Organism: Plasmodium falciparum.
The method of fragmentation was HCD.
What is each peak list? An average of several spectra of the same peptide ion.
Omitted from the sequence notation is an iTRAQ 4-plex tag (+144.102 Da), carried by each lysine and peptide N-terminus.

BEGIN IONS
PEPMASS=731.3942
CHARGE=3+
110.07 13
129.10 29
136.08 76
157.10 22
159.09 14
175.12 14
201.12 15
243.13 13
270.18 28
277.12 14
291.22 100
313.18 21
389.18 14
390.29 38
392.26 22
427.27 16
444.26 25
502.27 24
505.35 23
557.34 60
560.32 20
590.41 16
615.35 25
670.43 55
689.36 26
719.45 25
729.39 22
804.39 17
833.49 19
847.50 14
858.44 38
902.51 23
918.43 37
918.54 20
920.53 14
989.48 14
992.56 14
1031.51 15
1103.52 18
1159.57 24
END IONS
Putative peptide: GLELLYSLGALNDEGNLTR [very high, 99%]
Modified residues: only the fixed ones; Theoretical neutral mass: 2191.1606 Da; Cleavages seen: 12 of 18
Peak assignments: 136.08: imm. Y; 175.12: y1; 201.12: int SL; 243.13: int LE; 444.26: b3; 557.34: b4; 560.32: y5; 670.43: b5; 689.36: y6; 804.39: y7; 833.49: b6; 902.51: b7-H2O; 918.43: y8; 920.53: b7; 1031.51: y9; 1159.57: y11